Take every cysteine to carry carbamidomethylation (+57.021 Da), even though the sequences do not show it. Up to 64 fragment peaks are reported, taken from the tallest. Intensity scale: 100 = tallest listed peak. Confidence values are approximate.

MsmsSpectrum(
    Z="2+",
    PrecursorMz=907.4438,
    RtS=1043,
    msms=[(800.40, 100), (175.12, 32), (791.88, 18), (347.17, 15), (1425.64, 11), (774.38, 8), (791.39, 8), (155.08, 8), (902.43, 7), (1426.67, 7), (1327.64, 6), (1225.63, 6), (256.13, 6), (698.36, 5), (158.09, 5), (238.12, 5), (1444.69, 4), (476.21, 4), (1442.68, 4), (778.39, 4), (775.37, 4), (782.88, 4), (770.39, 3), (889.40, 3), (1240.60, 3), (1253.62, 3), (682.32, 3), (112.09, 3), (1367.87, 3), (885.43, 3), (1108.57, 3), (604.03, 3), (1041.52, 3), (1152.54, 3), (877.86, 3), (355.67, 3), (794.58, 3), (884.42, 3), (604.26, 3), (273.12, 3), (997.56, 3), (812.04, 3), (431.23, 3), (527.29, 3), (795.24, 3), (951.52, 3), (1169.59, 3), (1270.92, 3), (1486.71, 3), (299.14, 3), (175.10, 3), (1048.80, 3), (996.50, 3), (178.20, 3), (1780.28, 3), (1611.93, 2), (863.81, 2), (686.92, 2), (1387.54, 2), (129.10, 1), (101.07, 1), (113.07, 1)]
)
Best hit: VDPGTSAQRQGLQEGDR, probability 90%
Molecular formula: C72H120N26O29
Calculated monoisotopic mass: 1812.8715 Da
Precursor mass error: +0.9 ppm
Share of listed intensity explained: 64%
Order not fixed by the main ion series: V1-D2, P3-R9, G11-L12, G15-D16
Fragment ions: 175.12 [y1]; 347.17 [y3]; 476.21 [y4]; 604.26 [y5]; 774.38 [y7]; 902.43 [y8]; 800.40 [y15 2+]; 158.09 [y1-NH3]; 273.12 [y2-NH3]; 884.42 [y8-H2O]; 1240.60 [y11-NH3]; 1327.64 [y12-NH3]; 791.39 [y15-H2O 2+]; 791.88 [y15-NH3 2+]; 155.08 [internal-PG]; 238.12 [internal-PGT-H2O]; 256.13 [internal-PGT]; 101.07 [immonium Q]; 112.09 [immonium R-NH3]; 885.43 [y8-H2O iso1]

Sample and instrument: Experimental condition: run type: standard. Fragmentation method: HCD. Material: synthetic peptides.